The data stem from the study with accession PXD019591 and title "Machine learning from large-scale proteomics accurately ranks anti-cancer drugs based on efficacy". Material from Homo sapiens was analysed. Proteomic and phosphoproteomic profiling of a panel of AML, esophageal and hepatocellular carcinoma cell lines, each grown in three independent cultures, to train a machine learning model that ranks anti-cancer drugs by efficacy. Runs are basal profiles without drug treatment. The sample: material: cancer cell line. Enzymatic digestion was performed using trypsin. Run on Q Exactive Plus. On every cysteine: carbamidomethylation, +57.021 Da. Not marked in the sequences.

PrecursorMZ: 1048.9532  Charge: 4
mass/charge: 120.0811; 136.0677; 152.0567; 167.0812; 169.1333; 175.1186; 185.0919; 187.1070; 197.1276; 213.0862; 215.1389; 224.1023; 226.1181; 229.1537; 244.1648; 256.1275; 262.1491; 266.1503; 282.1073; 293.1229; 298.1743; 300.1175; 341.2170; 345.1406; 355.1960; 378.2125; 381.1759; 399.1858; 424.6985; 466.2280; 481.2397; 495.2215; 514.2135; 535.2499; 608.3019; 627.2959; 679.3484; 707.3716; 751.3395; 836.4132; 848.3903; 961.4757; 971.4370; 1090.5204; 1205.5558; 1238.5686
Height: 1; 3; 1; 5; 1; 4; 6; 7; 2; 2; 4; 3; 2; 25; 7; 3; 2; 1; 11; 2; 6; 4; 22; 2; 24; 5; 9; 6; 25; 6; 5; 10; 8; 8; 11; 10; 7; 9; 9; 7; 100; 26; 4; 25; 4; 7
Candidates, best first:
- DPSVDITQDLVDESEEERFDDM[+15.9949]SS[+79.9663]PGLELPSCELSR, tentative, 60%
- DPSVDITQDLVDES[+79.9663]EEERFDDM[+15.9949]SSPGLELPSCELSR, speculative, 15%
- DPSVDITQDLVDESEEERFDDM[+15.9949]S[+79.9663]SPGLELPSCELSR, speculative, 15%
Positional isomers that this scan does not fully resolve.
Protein: Serine/threonine-protein phosphatase 4 regulatory subunit 3A (PPP4R3A, Q6IN85)
Location: 104-139
Protein's organism: Homo sapiens
Marked peaks (first sequence): 175.1186 = y1+; 262.1491 = y2+; 751.3395 = y6+; 848.3903 = y7+; 424.6985 = y7++; 961.4757 = y8+; 481.2397 = y8++; 1090.5204 = y9+; 679.3484 = y12++; 213.0862 = b2+; 300.1175 = b3+; 399.1858 = b4+; 514.2135 = b5+; 627.2959 = b6+; 971.4370 = b9+; 282.1073 = b3-H2O+; 381.1759 = b4-H2O+; 185.0919 = a2+; 187.1070 = internal-SV; 197.1276 = internal-IT-H2O; 215.1389 = internal-IT; 298.1743 = internal-LPS; 345.1406 = internal-TQD; 120.0811 = immonium F